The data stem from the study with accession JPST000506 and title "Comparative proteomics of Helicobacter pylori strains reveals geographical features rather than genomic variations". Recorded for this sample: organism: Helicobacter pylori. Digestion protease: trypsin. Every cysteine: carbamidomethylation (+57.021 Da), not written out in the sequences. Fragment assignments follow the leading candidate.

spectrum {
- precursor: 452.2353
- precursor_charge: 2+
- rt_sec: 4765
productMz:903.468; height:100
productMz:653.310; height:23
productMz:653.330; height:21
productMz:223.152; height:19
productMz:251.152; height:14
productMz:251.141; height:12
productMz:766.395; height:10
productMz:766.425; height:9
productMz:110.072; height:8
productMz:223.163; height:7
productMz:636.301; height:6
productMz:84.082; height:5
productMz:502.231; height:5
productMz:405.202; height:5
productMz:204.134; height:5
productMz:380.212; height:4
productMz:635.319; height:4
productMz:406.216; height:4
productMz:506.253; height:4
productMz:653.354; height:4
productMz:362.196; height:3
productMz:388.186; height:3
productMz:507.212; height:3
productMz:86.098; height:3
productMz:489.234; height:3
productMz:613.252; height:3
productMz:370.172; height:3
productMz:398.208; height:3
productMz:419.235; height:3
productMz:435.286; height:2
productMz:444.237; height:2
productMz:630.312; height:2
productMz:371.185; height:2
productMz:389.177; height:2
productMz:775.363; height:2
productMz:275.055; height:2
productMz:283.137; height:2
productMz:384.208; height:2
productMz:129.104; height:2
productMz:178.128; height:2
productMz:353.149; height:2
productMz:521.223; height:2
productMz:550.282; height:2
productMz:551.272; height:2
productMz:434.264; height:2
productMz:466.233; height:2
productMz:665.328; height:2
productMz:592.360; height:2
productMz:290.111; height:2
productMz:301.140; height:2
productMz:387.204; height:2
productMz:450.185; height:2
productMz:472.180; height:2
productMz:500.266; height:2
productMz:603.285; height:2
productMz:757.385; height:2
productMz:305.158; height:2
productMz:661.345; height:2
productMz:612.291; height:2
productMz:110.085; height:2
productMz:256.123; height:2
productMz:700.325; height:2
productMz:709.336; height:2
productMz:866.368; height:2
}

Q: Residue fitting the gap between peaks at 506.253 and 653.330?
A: The two peaks differ by 147.077; this matches phenylalanine (F), residue mass 147.068.

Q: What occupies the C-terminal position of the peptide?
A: Lysine, symbol K.

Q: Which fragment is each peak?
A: y2 +GK at 204.13, y4 +SN at 405.20, y5 +T at 506.25, y6 +F at 653.33, y7 +I at 766.40, b2 +HI at 251.15, y4-H2O at 387.20, y4-NH3 at 388.19, y5-NH3 at 489.23, y6-H2O at 635.32, y6-NH3 at 636.30, b3-H2O at 380.21, b7-H2O++ at 370.17, a2 at 223.15, p at 903.47, immonium K-NH3 at 84.08, immonium L/I at 86.10, immonium H at 110.07

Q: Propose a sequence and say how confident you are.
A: HIFTSNGK - 0.98

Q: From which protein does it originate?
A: L-lactate permease (BB432_06610, A0AAX0RJG7, Helicobacter pylori), residues 272 to 279 (other genes whose proteins hold it: 12).